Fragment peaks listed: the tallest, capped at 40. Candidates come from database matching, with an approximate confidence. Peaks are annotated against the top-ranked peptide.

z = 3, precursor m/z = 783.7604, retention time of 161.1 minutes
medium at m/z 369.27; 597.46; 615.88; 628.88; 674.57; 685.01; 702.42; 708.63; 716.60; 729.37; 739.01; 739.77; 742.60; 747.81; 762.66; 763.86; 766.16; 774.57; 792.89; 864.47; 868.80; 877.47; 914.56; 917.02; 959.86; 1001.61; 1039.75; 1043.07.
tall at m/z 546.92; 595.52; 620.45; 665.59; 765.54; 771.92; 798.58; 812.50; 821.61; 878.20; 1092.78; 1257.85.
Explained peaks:
  369.27 y3
  595.52 y5
  708.63 y6
  765.54 y7
  864.47 y8
  1092.78 y10
  546.92 y10++
  597.46 y11++
  798.58 b6
  1257.85 b11
  792.89 b14++
  821.61 b15++
  878.20 b16++
  1039.75 b19++
  620.45 b11-H2O++
  812.50 b15-H2O++
Rank 1: (+229.16)-GLLDGLVN(+0.98)GSTPMVGIPEPPR
Certainty: fairly high, 90%
Alternative assignments: -
Monoisotopic mass: 2348.2613 Da
Precursor error: -0.8 ppm
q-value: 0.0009
Protein match: Synaptopodin 2-like protein (Synpo2l, Q8BWB1)
Protein positions: 730-750
Organism: Mus musculus
Order not fixed by the main ion series: G1-L6, V7-S10, P12-M13, P17-E18, P20-R21

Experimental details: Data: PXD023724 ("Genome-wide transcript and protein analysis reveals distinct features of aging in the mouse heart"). The sample originates from Mus musculus. Whole hearts lysed in SDS buffer, reduced/alkylated, methanol/chloroform precipitated, Lys-C/trypsin digested, TMT 10-plex labelled, basic reversed-phase fractionated into 24 fractions, LC-MS/MS on Orbitrap Fusion. Experimental condition: strain: Diversity Outbred; material: heart; mixed in run: 10 mice of ages 6, 12 and 18 months, both sexes. Digestion was done with trypsin. For these measurements the instrument was Orbitrap Fusion and fragmentation was done by CID. Expect fragment mass errors of up to 0.5 m/z.